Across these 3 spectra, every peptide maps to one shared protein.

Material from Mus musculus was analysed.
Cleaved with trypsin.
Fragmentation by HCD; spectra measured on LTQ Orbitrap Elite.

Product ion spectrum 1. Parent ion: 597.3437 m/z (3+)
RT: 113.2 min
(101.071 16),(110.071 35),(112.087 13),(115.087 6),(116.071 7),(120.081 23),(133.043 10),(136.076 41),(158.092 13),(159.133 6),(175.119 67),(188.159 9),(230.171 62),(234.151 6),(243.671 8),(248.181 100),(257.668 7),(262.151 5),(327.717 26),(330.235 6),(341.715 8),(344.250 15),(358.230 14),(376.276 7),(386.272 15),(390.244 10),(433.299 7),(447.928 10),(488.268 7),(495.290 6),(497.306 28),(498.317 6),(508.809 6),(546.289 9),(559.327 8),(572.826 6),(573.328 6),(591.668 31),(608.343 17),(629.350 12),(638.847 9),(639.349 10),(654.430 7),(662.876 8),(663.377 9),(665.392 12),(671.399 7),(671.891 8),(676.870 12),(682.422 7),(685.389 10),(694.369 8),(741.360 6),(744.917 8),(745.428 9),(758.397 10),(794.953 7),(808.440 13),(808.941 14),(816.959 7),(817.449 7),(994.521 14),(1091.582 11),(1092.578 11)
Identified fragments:
m/z 175.119: y1
m/z 629.350: y5
m/z 758.397: y6
m/z 638.847: y11++
m/z 386.272: b1
m/z 257.668: b2++
m/z 682.422: b4
m/z 341.715: b4++
m/z 390.244: b5++
m/z 685.389: b10++
m/z 158.092: y1-NH3
m/z 741.360: y6-NH3
m/z 994.521: y8-NH3
m/z 1091.582: y9-NH3
m/z 546.289: y9-NH3++
m/z 694.369: y12-NH3++
m/z 497.306: b2-NH3
m/z 665.392: b4-NH3
m/z 572.826: b8-NH3++
m/z 608.343: b9-NH3++
m/z 676.870: b10-NH3++
m/z 654.430: a4
m/z 591.668: prec-NH3+++
m/z 101.071: Imm-Q
m/z 110.071: Imm-H
m/z 112.087: Imm-R-NH3
m/z 120.081: Imm-F
m/z 230.171: intact tag
m/z 573.328: b8-NH3++ isotope
m/z 639.349: y11++ isotope
m/z 1092.578: y9-NH3 isotope
Call: [TMT6plex]-RQPAPPREAHFVR (99%)

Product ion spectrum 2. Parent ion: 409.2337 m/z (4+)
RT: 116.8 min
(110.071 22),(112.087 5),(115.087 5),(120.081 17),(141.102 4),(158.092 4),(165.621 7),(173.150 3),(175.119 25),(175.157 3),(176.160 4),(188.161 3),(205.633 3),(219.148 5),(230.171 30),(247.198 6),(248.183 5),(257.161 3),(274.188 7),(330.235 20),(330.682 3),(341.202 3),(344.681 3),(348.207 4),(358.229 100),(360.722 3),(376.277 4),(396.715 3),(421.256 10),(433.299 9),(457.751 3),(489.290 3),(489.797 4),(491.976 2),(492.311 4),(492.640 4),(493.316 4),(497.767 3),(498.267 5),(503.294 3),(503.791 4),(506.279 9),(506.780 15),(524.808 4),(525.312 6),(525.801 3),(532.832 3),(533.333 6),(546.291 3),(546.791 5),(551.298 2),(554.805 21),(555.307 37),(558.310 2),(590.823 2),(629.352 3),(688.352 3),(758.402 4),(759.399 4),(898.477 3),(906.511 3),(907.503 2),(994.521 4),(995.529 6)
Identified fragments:
m/z 175.119: y1
m/z 274.188: y2
m/z 421.256: y3
m/z 558.310: y4
m/z 629.352: y5
m/z 758.402: y6
m/z 457.751: y7++
m/z 506.279: y8++
m/z 554.805: y9++
m/z 358.229: b1
m/z 503.294: b7++
m/z 158.092: y1-NH3
m/z 257.161: y2-NH3
m/z 994.521: y8-NH3
m/z 497.767: y8-NH3++
m/z 546.291: y9-NH3++
m/z 330.235: a1
m/z 551.298: internal-PPREA
m/z 688.352: internal-PPREAH
m/z 110.071: Imm-H
m/z 112.087: Imm-R-NH3
m/z 120.081: Imm-F
m/z 230.171: intact tag
m/z 546.791: y9-NH3++ isotope
Call: [TMT6plex]-QPAPPREAHFVR (99%)

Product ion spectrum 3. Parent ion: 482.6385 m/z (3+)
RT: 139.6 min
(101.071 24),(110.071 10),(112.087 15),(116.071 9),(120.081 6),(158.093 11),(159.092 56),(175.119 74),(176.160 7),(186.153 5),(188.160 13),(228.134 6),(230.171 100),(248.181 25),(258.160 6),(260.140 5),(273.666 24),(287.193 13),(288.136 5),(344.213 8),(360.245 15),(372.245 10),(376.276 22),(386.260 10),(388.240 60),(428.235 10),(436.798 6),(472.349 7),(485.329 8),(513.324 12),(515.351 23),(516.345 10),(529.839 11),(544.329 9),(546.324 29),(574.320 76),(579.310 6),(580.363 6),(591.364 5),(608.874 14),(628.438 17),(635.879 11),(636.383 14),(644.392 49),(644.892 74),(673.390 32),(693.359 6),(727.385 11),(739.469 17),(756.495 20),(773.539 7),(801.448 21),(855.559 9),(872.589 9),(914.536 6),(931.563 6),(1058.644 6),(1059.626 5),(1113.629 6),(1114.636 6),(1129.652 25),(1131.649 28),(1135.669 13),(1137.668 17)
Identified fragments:
m/z 175.119: y1
m/z 872.589: y5
m/z 436.798: y5++
m/z 529.839: y6++
m/z 580.363: y7++
m/z 287.193: b1
m/z 388.240: b2
m/z 574.320: b3
m/z 673.390: b4
m/z 801.448: b5
m/z 914.536: b6
m/z 158.093: y1-NH3
m/z 515.351: y2-NH3
m/z 628.438: y3-NH3
m/z 756.495: y4-NH3
m/z 855.559: y5-NH3
m/z 360.245: a2
m/z 546.324: a3
m/z 228.134: internal-VQ
m/z 260.140: internal-TW-CO
m/z 288.136: internal-TW
m/z 101.071: Imm-Q
m/z 112.087: Imm-R-NH3
m/z 159.092: Imm-W
m/z 230.171: intact tag
Call: [TMT6plex]-GTWVQLK[TMT6plex]R (99%)

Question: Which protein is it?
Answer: Large ribosomal subunit protein eL21 (Rpl21, O09167).

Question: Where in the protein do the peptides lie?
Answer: GTWVQLKR (123-130), RQPAPPREAHFVR (130-142), QPAPPREAHFVR (131-142).

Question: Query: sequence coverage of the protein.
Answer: Out of 160 residues, 20; that is 12%.